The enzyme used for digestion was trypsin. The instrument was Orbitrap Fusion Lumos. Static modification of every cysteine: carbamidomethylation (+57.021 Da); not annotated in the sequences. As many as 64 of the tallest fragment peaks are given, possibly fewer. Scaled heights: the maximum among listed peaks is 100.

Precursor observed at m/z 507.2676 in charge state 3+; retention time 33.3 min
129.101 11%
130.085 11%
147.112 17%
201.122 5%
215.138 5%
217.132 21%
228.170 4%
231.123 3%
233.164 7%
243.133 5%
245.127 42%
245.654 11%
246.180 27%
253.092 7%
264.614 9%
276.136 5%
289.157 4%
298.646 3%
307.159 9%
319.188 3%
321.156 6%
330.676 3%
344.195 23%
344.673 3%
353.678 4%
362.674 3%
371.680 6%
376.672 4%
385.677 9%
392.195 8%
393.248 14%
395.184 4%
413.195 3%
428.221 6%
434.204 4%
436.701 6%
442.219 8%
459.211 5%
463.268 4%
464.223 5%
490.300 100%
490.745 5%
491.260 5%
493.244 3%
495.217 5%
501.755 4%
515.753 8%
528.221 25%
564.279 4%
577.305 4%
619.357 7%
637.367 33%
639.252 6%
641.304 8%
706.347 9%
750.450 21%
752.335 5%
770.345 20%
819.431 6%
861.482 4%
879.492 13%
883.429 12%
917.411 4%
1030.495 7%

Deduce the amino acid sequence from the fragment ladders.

The uncharged mass of the precursor at m/z 507.2676 (3+) is 1518.781 Da.

y series | from C-terminus | start H2O + H+ (19.018):
y1 147.112: +128.094 = K
y2 246.180: +99.068 = V
y3 393.248: +147.068 = F
y4 490.300: +97.052 = P
y5 637.367: +147.067 = F
y6 750.450: +113.083 = L/I
y7 879.492: +129.042 = E
Between the last y ion and the whole peptide (MH+): 640.30 = a gap (residues unknown)

b ladder, starting at 1.007 for a proton, read from the N-terminus:
b2 276.136: +275.129 = a gap that could be F + Q, or K + M(+15.99)
b3 413.195: +137.059 = H
b4 528.221: +115.026 = D
b5 641.304: +113.083 = L/I
b6 770.345: +129.041 = E
b7 883.429: +113.084 = L/I
b8 1030.495: +147.066 = F

So far the sequence reads [gap 275.129]HDLELFPFVK, with masses in place of the unread parts. L stands for leucine or isoleucine, which have the same mass.

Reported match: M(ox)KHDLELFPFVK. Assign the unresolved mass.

275.129 Da is M(ox)K, whose residues add up to 275.130.
The peptide's calculated mass is 1518.790 Da.

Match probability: 99%
Explained peaks: 129.101 = y1-18, 130.085 = y1-17, 147.112 = y1, 215.138 = int. LE-28, 217.132 = int. FP-28, 228.170 = y2-18, 243.133 = int. LE, 245.127 = int. FP, 245.654 = y4(2+), 246.180 = y2, 253.092 = int. HD, 264.614 = b4(2+), 276.136 = b2, 319.188 = y5(2+), 321.156 = b5(2+), 344.195 = int. PFV, 376.672 = b6-18(2+), 385.677 = b6(2+), 392.195 = int. FPF, 393.248 = y3, 395.184 = b3-18, 413.195 = b3, 442.219 = b7(2+), 464.223 = b4-64, 490.300 = y4, 491.260 = int. FPFV, 495.217 = int. HDLE, 515.753 = b8(2+), 528.221 = b4, 564.279 = b9(2+), 577.305 = b5-64, 637.367 = y5, 641.304 = b5, 706.347 = b6-64, 750.450 = y6, 752.335 = b6-18, 770.345 = b6, 819.431 = b7-64, 861.482 = y7-18, 879.492 = y7, 883.429 = b7, 1030.495 = b8